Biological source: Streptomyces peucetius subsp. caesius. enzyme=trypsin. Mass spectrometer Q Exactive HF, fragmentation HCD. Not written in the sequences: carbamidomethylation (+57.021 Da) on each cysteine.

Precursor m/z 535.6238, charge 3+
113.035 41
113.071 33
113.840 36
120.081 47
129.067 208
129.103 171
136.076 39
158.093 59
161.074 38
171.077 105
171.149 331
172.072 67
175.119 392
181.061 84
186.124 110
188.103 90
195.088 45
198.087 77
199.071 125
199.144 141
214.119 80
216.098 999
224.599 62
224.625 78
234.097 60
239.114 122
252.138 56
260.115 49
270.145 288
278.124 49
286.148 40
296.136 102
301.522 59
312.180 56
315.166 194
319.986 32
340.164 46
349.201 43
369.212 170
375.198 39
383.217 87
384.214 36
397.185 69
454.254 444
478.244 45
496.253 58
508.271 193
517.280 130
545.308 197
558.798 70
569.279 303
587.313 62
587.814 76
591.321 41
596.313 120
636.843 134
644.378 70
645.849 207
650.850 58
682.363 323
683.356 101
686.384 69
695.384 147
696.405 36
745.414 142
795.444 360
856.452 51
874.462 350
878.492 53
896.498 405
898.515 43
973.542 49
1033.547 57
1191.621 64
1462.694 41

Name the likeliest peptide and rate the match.
TNVVGTHTLIDAAHR, confident, 99%

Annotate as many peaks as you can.
175.119 = y_1, 312.180 = y_2, 383.217 = y_3, 454.254 = y_4, 569.279 = y_5, 682.363 = y_6, 795.444 = y_7, 896.498 = y_8, 1033.547 = y_9, 517.280 = y_9++, 1191.621 = y_11, 596.313 = y_11++, 645.849 = y_12++, 695.384 = y_13++, 216.098 = b_2, 315.166 = b_3, 158.093 = y_1-NH3, 878.492 = y_8-H2O, 508.271 = y_9-H2O++, 558.798 = y_10-H2O++, 587.313 = y_11-H2O++, 636.843 = y_12-H2O++, 686.384 = y_13-H2O++, 198.087 = b_2-H2O, 199.071 = b_2-NH3, 188.103 = a_2, 171.149 = VV-CO internal, 186.124 = NV-CO internal, 199.144 = VV internal, 214.119 = NV internal, 239.114 = TH internal, 278.124 = GTH-H2O internal, 296.136 = GTH internal, 340.164 = THT internal, 397.185 = GTHT internal, 587.814 = y_11-H2O++ iso1

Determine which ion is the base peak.
The peak at m/z 216.098 belongs to b_2, i.e. the first 2 residues (TN), charge 1+.

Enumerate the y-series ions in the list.
y1, y2, y3, y4, y5, y6, y7, y8, y9, y11, y12 and y13.

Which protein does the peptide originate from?
dTDP-glucose 4,6-dehydratase (rfbB, A0ABY6I541), residues 102 to 116.